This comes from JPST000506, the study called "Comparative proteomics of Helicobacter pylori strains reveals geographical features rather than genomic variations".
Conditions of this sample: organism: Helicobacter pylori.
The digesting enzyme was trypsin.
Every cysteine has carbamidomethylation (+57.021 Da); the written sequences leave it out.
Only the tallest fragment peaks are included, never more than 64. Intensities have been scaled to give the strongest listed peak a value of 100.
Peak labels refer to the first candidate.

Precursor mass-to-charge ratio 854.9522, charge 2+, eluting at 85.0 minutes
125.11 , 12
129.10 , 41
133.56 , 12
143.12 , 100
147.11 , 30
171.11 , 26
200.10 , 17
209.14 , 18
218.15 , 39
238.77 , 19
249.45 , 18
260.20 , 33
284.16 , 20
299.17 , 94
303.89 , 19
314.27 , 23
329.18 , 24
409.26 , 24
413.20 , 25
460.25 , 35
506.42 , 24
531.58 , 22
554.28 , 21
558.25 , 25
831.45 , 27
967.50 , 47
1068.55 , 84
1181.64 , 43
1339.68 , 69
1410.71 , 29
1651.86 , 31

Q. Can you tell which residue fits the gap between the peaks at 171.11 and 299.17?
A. gap=128.06; residue=glutamine (Q); residue mass=128.06

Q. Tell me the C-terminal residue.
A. It is lysine (K).

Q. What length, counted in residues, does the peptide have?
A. Peptide length = 16 residues.

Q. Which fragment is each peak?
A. 147.11 is y1 +K, 218.15 is y2 +A, 460.25 is y4 +NQ, 967.50 is y8, 1068.55 is y9 +T, 1181.64 is y10 +L, 1339.68 is y12 +SA, 1651.86 is y15 +LQA, 171.11 is b2 +GL, 299.17 is b3 +Q, 129.10 is y1-18, 329.18 is y3-17, 143.12 is a2, 200.10 is int. QA

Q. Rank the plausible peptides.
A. GLQASALTHQEINQAK
Conf.: 0.99

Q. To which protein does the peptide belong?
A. Non-peptidase homolog YmxG (ymxG, O25371, Helicobacter pylori), residues 15 to 30.

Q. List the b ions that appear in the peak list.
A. b2 and b3.